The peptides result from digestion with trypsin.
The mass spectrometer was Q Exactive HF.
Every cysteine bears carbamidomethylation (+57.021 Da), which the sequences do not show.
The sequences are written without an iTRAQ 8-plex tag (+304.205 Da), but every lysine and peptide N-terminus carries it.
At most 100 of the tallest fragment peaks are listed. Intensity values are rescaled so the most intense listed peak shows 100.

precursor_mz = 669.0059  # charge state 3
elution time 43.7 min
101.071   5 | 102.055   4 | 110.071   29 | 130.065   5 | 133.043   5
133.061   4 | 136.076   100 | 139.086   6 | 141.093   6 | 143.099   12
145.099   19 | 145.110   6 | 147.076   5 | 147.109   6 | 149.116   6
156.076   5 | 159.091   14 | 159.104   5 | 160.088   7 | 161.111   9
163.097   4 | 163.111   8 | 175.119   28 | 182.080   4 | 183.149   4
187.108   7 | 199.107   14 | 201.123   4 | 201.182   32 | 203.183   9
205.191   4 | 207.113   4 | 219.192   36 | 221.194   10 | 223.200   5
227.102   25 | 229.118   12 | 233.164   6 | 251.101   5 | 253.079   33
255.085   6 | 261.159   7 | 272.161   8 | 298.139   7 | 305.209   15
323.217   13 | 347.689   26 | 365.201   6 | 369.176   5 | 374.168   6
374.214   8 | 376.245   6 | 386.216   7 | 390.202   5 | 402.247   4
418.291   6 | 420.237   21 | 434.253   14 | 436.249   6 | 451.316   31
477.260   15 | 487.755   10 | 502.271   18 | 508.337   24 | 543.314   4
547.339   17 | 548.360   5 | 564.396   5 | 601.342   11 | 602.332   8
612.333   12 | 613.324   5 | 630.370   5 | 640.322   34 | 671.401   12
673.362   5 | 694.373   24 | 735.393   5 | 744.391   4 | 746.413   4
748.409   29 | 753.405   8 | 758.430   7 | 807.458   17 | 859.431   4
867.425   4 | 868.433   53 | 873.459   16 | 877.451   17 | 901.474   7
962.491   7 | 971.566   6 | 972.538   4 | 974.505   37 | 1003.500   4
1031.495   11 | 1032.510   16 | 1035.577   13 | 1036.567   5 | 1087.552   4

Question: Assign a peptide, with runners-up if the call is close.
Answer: DGYIDYPEFVQAQR [99%]

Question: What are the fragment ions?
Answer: 101.071 = Q immonium | 102.055 = E immonium | 136.076 = Y immonium | 175.119 = y1+ | 374.168 = PEF internal | 374.214 = y3+ | 420.237 = b1+ | 477.260 = b2+ | 487.755 = y8++ | 502.271 = y4+ | 601.342 = y5+ | 612.333 = a3+ | 640.322 = b3+ | 735.393 = b4-H2O+ | 748.409 = y6+ | 753.405 = b4+ | 868.433 = b5+ | 877.451 = y7+ | 974.505 = y8+ | 1003.500 = a6+ | 1031.495 = b6+
Further peaks fit a co-eluting peptide: EIM(ox)LLDVNSYGK (3+, m/z 669.38): 451.316 = y1+ | 508.337 = y2+ | 547.339 = b2+ | 671.401 = y3+ | 694.373 = b3+ | 758.430 = y4+ | 807.458 = b4+